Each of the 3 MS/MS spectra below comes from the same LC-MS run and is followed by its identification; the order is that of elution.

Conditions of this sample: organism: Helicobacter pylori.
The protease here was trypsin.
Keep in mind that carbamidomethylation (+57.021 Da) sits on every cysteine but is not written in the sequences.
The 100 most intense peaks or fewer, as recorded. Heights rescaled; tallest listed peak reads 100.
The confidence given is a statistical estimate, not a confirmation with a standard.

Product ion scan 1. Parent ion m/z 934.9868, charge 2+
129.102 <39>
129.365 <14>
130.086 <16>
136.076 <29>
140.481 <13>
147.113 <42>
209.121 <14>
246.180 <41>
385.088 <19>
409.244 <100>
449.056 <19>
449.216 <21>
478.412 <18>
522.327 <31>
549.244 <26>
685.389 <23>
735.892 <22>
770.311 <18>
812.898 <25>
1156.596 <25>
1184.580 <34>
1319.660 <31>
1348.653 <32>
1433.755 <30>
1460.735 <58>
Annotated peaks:
- 147.113: y_1
- 246.180: y_2
- 409.244: y_3
- 522.327: y_4
- 685.389: y_5
- 449.216: b_3
- 1184.580: b_10
- 1460.735: b_12
- 129.102: y_1-H2O
- 130.086: y_1-NH3
- 136.076: imm(Y)
Best match: RYEGINSHNLYLYVK
P(correct): 90%
Other possibilities: none in contention
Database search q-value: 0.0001
Stretches of unproven order: R1-E3, G4-L10

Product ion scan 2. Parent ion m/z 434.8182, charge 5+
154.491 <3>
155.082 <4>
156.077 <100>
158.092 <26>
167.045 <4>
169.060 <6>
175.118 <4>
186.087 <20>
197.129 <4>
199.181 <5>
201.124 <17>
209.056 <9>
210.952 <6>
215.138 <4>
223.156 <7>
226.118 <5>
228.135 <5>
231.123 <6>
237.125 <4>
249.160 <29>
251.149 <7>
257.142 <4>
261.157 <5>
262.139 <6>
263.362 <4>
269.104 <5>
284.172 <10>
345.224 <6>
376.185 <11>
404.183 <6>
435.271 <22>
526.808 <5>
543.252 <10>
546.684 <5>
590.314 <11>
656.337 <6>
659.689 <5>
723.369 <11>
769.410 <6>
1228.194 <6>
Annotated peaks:
- 156.077: y_1
- 284.172: y_2
- 543.252: y_5
- 656.337: y_6
- 257.142: y_7^3
- 186.087: b_2
- 169.060: b_2-NH3
- 158.092: a_2
- 201.124: int. LS
- 223.156: int. HL-CO
- 251.149: int. HL
Best match: NAGQEVMHLHFHILSGDKH
P(correct): 90%
Other possibilities: none in contention
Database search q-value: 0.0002
Stretches of unproven order: N1-A2, G3-H12, S15-D17

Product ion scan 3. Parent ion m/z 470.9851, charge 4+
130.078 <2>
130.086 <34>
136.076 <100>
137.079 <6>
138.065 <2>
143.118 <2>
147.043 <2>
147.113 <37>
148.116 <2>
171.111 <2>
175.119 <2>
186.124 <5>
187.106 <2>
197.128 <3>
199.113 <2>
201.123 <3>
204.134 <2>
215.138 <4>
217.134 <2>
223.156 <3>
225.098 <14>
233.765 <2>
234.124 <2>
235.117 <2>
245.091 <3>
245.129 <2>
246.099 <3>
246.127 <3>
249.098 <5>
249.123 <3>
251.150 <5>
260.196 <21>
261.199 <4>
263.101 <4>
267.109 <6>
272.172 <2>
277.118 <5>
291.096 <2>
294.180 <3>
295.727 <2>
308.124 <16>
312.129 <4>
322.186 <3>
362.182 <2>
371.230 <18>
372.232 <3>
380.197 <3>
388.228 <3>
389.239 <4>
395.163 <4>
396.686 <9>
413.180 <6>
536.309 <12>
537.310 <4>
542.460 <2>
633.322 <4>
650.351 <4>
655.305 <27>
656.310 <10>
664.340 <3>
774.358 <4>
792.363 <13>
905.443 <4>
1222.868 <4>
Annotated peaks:
- 147.113: y_1
- 260.196: y_2
- 389.239: y_3
- 536.309: y_4
- 650.351: y_5
- 225.098: b_2
- 312.129: b_3
- 413.180: b_4
- 655.305: b_6
- 792.363: b_7
- 396.686: b_7^2
- 905.443: b_8
- 130.086: y_1-NH3
- 371.230: y_3-H2O
- 633.322: y_5-NH3
- 395.163: b_4-H2O
- 774.358: b_7-H2O
- 197.128: int. TL-H2O
- 215.138: int. TL
- 223.156: int. HL-CO
- 249.098: int. EH-H2O
- 249.123: int. FE-CO
- 251.150: int. HL
- 267.109: int. EH
- 277.118: int. FE
- 136.076: imm(Y)
- 137.079: imm(Y) M+1
- 148.116: y_1 M+1
- 261.199: y_2 M+1
- 372.232: y_3-H2O M+1
- 537.310: y_4 M+1
- 656.310: b_6 M+1
Best match: HSSTLEHLYYNFEIK
P(correct): 99%
Other possibilities: none in contention
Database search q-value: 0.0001
Stretches of unproven order: H1-S2, L5-E6